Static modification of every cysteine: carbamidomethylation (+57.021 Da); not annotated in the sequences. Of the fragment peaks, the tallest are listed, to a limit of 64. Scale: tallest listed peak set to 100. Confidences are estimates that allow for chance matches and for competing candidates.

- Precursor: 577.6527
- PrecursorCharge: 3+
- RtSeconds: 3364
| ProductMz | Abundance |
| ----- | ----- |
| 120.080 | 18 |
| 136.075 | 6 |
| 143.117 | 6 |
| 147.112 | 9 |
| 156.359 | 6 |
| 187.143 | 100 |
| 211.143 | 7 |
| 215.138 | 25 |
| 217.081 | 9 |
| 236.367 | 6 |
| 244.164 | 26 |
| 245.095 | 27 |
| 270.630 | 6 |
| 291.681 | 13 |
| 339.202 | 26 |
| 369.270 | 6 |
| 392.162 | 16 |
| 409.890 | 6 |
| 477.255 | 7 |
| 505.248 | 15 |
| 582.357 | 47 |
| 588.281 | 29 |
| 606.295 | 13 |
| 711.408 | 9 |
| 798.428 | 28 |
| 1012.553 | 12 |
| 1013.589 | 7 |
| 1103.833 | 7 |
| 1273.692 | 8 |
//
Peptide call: TIPM[Oxidation]FLTISEPLQPK (0.99)
Elemental formula: C80H131N17O23S; Error: +2.2 ppm; Bonds covered: 8 of 14; Protein's organism: Caenorhabditis elegans; Observed mass: 1729.936 Da
Fragment matches: 120.080 -> imm(F), 147.112 -> y1, 187.143 -> a2, 211.143 -> internal IP, 215.138 -> b2, 217.081 -> internal SE, 244.164 -> y2, 245.095 -> internal PM[Oxidation], 291.681 -> y5++, 339.202 -> internal PLQ, 392.162 -> internal PM[Oxidation]F, 505.248 -> internal IPM[Oxidation]F, 582.357 -> y5, 588.281 -> b5-H2O, 606.295 -> b5, 711.408 -> y6, 798.428 -> y7, 1012.553 -> y9

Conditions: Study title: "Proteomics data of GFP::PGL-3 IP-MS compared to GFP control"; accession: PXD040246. Organism of origin: Caenorhabditis elegans. The peptides result from digestion with trypsin. How were the spectra acquired? On Orbitrap Exploris 480, using HCD.